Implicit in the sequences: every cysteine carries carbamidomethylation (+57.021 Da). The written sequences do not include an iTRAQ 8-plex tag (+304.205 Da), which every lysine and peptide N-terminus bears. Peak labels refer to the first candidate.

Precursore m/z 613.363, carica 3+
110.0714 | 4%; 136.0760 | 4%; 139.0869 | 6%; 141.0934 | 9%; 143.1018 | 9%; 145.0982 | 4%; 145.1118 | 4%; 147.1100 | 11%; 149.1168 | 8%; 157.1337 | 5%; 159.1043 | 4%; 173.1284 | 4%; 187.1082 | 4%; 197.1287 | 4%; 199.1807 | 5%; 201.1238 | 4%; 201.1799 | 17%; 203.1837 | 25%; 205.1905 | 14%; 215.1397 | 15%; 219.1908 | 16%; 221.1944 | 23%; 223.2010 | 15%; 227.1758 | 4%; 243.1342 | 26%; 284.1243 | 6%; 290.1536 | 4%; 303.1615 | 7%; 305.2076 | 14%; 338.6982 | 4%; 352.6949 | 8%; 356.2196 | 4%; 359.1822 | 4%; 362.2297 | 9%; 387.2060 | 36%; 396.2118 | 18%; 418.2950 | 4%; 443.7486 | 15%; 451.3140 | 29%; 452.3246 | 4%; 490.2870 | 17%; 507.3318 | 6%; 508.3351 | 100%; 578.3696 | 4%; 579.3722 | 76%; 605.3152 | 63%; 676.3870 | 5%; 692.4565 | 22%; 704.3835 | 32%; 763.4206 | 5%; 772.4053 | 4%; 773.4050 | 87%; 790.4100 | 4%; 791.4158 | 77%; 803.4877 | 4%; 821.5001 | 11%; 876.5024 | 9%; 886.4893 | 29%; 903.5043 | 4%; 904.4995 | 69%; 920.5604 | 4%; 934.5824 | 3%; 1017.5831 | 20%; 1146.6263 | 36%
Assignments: 173.1284 [internal SI-CO], 187.1082 [internal VS], 199.1807 [internal IL-CO], 201.1238 [internal SI], 215.1397 [internal LE-CO], 227.1758 [internal IL], 243.1342 [internal LE], 362.2297 [b(1)], 451.3140 [y(1)], 490.2870 [b(2)], 508.3351 [y(2)], 579.3722 [y(3)], 605.3152 [b(3)], 676.3870 [a(4)], 692.4565 [y(4)], 704.3835 [b(4)], 763.4206 [a(5)], 773.4050 [b(5)-H2O], 791.4158 [b(5)], 803.4877 [y(5)-H2O], 821.5001 [y(5)], 876.5024 [a(6)], 886.4893 [b(6)-H2O], 904.4995 [b(6)], 934.5824 [y(6)], 1017.5831 [b(7)], 1146.6263 [b(8)]
Match: GQDVSILEIAGK
Est. probability: 99%
Close rivals: n/a
Formula: C67[13C]14H140N20[15N]2O25
Calculated mass: 1837.0770 Da
Share of listed intensity explained: 70%
Cleavages seen: 11 of 11
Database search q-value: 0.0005

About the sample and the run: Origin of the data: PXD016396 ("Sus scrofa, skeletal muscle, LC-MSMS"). Taxonomy: Sus scrofa domesticus. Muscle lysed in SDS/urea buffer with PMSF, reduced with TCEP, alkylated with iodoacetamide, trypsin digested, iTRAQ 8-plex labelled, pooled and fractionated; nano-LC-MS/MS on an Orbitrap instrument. Sample conditions: run type: fraction series; strain: Duroc x Landrace x Large White crossbred; material: longissimus dorsi skeletal muscle; multiplexed diets: control (1.31% lysine), lysine deficiency (0.83% lysine), lysine rescue, pooled reference; fraction: 14. Protease for the digest: trypsin. Acquisition details: instrument Orbitrap Fusion, fragmentation HCD.